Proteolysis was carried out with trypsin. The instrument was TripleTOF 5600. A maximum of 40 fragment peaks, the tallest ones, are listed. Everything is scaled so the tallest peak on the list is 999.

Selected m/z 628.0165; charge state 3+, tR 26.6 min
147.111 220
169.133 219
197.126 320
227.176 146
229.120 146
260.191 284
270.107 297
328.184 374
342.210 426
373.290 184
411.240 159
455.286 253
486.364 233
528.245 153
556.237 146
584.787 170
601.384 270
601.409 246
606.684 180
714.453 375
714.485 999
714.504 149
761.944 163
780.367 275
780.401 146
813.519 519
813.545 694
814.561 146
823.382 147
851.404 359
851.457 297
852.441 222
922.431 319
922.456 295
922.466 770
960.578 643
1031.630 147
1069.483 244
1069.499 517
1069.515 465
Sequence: VPVPGDTGGAAM(+15.99)VIDLLLK (near certain, 99%)
Formula: C84H144N20O26S
Theoretical neutral mass: 1881.0281 Da
Mass error: -0.2 ppm
Neutral mass: 1881.028 Da
Order not fixed by the main ion series: V1-P2, V3-G9
Assigned peaks: 147.11 [y1] | 169.13 [a2] | 197.13 [b2] | 227.18 [int. LL] | 229.12 [int. ID] | 260.19 [y2] | 270.11 [int. PGD] | 328.18 [int. VID] | 373.29 [y3] | 455.29 [int. IDLL] | 486.36 [y4] | 601.38 [y5] | 606.68 [p-64^3+] | 714.49 [y6] | 780.40 [b9] | 813.55 [y7] | 814.56 [y7 isotope] | 851.40 [b10] | 922.47 [b11] | 960.58 [y8] | 1031.63 [y9] | 1069.50 [b12]